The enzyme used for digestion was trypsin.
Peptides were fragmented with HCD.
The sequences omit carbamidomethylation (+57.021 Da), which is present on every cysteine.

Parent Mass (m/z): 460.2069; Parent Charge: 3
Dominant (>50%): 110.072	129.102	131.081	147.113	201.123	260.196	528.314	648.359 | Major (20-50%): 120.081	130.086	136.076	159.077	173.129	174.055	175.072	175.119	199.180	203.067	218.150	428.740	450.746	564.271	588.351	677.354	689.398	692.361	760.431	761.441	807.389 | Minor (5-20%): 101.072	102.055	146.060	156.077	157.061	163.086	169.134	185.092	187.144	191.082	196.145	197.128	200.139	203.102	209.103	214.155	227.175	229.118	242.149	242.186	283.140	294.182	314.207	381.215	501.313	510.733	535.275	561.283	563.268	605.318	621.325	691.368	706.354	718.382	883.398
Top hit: TEQHDNCLSFK [0.99]
Modified residues: only the fixed ones
Chemical formula: C57H87N17O21S
Theoretical neutral mass: 1377.5983 Da
Precursor mass error: +0.4 ppm
Explained intensity: 24%
Bonds covered: 5 of 10
Neutral mass: 1377.599 Da
Residues the ladder does not order: T1-Q3, D5-L8
Peak annotations: 147.113 (y1), 294.182 (y2), 381.215 (y3), 883.398 (y7), 510.733 (y8++), 129.102 (y1-H2O), 130.086 (y1-NH3), 203.102 (a2), 101.072 (immonium Q), 102.055 (immonium E), 110.072 (immonium H), 120.081 (immonium F)